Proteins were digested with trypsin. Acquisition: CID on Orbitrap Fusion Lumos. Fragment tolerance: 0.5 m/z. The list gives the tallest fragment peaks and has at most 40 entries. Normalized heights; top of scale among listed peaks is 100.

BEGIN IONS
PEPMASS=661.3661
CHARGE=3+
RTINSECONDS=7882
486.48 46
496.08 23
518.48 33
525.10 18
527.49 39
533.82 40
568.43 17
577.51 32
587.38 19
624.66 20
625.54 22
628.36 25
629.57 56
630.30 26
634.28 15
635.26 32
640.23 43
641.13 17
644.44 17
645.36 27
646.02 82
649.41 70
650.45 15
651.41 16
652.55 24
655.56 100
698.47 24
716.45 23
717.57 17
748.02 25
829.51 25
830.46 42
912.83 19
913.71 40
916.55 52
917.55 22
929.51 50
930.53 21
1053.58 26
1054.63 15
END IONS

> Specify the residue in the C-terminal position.
R, arginine.

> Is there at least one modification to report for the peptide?
Yes. On the peptide: a TMT 6/10/11-plex tag on the N-terminus.

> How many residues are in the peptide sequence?
It has 16 residues.

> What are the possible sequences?
(+229.16)-TANEQGVHSLEVLVTR
Chance of being right: 99%

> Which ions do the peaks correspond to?
587.38: y5; 716.45: y6; 829.51: y7; 916.55: y8; 1053.58: y9; 527.49: y9(2+); 645.36: b4; 830.46: b6; 929.51: b7; 533.82: b8(2+); 577.51: b9(2+); 748.02: b12(2+); 628.36: b4-NH3; 698.47: b11(2+) or y6-H2O; 655.56: precursor-H2O(3+); 917.55: y8 iso1; 930.53: b7 iso1; 1054.63: y9 iso1

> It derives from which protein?
Mitochondrial disaggregase (Clpb, Q9WTT2), residues 205 to 220 (not unique: other genes encoding it, 1).

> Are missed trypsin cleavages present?
No site was missed.